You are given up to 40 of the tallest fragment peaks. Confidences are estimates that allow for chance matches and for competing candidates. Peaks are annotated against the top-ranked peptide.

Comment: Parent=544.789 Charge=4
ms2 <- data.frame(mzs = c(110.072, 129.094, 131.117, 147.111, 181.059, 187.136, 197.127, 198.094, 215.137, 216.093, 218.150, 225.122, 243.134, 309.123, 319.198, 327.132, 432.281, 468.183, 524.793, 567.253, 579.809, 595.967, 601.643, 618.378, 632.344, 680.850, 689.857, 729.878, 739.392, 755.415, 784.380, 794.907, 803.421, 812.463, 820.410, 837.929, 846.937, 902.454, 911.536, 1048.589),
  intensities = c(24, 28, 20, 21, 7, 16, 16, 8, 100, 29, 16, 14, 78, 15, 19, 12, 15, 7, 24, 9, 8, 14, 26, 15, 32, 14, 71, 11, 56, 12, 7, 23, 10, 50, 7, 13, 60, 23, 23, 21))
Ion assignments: 147.111 [y1] | 218.150 [y2] | 319.198 [y3] | 432.281 [y4] | 618.378 [y6] | 812.463 [y8] | 911.536 [y9] | 1048.589 [y10] | 632.344 [y12^2] | 689.857 [y13^2] | 739.392 [y14^2] | 803.421 [y15^2] | 846.937 [y16^2] | 243.134 [b2] | 680.850 [y13-H2O^2] | 794.907 [y15-NH3^2] | 837.929 [y16-H2O^2] | 902.454 [y17-NH3^2] | 225.122 [b2-H2O] | 215.137 [a2] | 468.183 [int(DSQH)] | 110.072 [immonium H]
First choice: LEIQSQVDSQHVGHSVLTAK
Match probability: 99%
Alternative assignments: none
Modifications: none
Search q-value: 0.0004
Source protein: Apolipoprotein B-100 (APOB, P04114)
Protein positions: 2986-3005
Taxon: Homo sapiens
Order not shown by the fragments: L1-E2, I3-Q4, S9-Q10, G13-H14, S15-V16

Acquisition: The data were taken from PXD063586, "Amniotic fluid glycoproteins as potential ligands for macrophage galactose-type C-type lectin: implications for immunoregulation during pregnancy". The sample comes from Homo sapiens. Recorded for this sample: material: amniotic fluid. Proteolytic enzyme: trypsin. Instrument of acquisition: Orbitrap Exploris 480.